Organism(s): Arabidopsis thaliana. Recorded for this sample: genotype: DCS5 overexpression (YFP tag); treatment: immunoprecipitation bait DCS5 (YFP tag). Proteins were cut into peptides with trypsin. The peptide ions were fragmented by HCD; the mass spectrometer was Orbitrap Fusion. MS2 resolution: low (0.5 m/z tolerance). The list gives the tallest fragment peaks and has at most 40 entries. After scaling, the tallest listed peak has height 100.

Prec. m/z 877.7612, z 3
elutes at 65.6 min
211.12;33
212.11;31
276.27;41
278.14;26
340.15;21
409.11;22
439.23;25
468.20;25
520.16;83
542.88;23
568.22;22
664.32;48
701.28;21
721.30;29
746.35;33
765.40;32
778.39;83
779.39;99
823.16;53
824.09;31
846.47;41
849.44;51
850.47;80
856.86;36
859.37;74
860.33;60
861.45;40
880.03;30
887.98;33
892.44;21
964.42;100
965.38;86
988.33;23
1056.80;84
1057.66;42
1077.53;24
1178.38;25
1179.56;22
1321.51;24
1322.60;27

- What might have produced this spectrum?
  M(+15.99)KEDPELKPILDEIDAGGPSAMMK - 99%

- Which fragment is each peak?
  278.14 -> y2; 409.11 -> y3; 664.32 -> y6; 721.30 -> y7; 778.39 -> y8; 849.44 -> y9; 964.42 -> y10; 1077.53 -> y11; 1321.51 -> y13; 823.16 -> y16²⁺; 1056.80 -> y20²⁺; 1178.38 -> y22²⁺; 276.27 -> b2; 520.16 -> b4; 746.35 -> b6; 859.37 -> b7; 542.88 -> b9²⁺; 892.44 -> b15²⁺

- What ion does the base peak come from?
  For m/z 964.42, the assignment is y10: the last 10 residues (DAGGPSAMMK), charge 1+.

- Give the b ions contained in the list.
  b2, b4, b6, b7, b9 and b15.